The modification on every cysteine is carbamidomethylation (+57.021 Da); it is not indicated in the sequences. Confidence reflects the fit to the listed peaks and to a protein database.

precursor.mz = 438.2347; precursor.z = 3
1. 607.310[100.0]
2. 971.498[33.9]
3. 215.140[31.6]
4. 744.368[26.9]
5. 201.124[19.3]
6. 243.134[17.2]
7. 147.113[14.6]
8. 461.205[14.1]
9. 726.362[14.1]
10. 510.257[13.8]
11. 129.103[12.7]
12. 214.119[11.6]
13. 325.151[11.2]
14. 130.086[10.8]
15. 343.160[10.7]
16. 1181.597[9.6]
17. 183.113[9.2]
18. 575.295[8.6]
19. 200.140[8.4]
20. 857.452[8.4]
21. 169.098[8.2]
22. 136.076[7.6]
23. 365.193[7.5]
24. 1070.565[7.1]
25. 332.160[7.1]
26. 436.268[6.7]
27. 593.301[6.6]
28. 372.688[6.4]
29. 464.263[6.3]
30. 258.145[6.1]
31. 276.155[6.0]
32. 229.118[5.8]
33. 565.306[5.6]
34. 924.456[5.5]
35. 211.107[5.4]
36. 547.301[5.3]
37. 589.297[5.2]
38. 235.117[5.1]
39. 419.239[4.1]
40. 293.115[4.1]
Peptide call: IEVNLHPAYEK
Chance of being right: 0.99
PTMs: none
Formula: C60H93N15O18
Precursor error: -0.0 ppm
Intensity explained: 89%
Bond coverage: 8 of 10
Source protein: Replication stress response regulator SDE2 (LOC113494416, A0A7E5VJR8)
Protein positions: 141-151
Matched peaks: y5 at 607.31, y8 at 971.50, a2 at 215.14, y6 at 744.37, int. EV-CO at 201.12, b2 at 243.13, y1 at 147.11, int. PAYE at 461.21, y6-H2O at 726.36, y4 at 510.26, y1-H2O at 129.10, int. VN at 214.12, int. EVN-H2O at 325.15, y1-NH3 at 130.09, int. EVN at 343.16, y10-H2O at 1181.60, y7 at 857.45, int. PA at 169.10, immonium Y at 136.08, int. NLH at 365.19, y9 at 1070.57, int. PAY at 332.16, y6^2+ at 372.69, int. VNLH at 464.26, y2-H2O at 258.15, y2 at 276.16, int. EV at 229.12, y3-H2O^2+ at 211.11, y5-H2O at 589.30, int. HP at 235.12, int. LHPA at 419.24, int. YE at 293.12

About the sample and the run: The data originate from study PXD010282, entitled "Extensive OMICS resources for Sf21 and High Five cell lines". The study covers Spodoptera frugiperda and Trichoplusia ni. The digest was prepared with trypsin. The software merged each recognised isotope cluster into one peak at charge 1.